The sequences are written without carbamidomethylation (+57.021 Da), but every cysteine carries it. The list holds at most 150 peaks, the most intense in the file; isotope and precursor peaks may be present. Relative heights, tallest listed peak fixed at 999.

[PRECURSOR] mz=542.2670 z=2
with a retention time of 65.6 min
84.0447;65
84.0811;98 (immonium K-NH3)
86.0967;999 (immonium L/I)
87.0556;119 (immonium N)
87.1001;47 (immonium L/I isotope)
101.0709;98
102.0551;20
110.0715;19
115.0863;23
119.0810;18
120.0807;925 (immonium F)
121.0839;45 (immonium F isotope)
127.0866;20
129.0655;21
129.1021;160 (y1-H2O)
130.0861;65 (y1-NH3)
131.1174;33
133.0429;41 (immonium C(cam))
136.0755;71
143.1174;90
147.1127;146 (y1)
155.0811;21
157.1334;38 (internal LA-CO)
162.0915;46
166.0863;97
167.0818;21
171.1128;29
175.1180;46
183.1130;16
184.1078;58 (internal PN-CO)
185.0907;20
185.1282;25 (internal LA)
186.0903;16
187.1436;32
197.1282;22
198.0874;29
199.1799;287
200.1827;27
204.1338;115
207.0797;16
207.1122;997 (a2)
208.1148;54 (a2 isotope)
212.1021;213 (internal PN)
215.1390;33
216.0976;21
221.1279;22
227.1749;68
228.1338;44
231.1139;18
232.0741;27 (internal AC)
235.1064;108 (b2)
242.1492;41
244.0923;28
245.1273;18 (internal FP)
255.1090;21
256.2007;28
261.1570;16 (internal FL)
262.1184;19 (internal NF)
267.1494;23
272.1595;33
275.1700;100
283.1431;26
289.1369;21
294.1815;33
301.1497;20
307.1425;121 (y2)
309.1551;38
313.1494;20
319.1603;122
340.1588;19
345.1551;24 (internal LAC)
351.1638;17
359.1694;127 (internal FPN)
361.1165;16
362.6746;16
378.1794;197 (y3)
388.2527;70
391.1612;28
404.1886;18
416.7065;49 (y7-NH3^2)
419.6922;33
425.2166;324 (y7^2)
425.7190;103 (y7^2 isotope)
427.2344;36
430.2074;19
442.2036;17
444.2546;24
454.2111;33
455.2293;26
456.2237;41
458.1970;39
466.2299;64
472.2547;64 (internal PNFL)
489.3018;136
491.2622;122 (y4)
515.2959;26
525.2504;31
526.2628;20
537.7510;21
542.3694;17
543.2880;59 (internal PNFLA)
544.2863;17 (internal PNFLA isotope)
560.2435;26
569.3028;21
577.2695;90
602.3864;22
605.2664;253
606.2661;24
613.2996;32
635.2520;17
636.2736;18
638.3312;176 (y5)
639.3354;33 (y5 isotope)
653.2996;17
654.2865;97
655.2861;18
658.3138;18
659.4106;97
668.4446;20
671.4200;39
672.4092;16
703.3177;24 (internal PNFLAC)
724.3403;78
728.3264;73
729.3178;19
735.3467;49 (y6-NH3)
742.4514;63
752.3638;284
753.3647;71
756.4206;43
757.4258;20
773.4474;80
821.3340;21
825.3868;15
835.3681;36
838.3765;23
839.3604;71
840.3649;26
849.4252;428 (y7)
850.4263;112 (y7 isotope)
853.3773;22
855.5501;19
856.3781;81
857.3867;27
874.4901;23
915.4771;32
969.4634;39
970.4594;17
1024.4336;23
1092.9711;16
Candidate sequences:
* SFPNFLACK, 99%
Elemental formula: C50H74N12O13S; Theoretical neutral mass: 1082.5219 Da; Bonds covered: 6 of 8; From protein: NADH dehydrogenase [ubiquinone] 1 beta subcomplex subunit 7 (NDUFB7, P17568); Position in protein: 73-81; Cleavage: one end was not made by the enzyme; Order taken from the database: S1-F2, P3-N4

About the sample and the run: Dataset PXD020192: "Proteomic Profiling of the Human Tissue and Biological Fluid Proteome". The sample under study is from Homo sapiens. The peptides result from digestion with trypsin. Instrument = Q Exactive HF; fragmentation = HCD.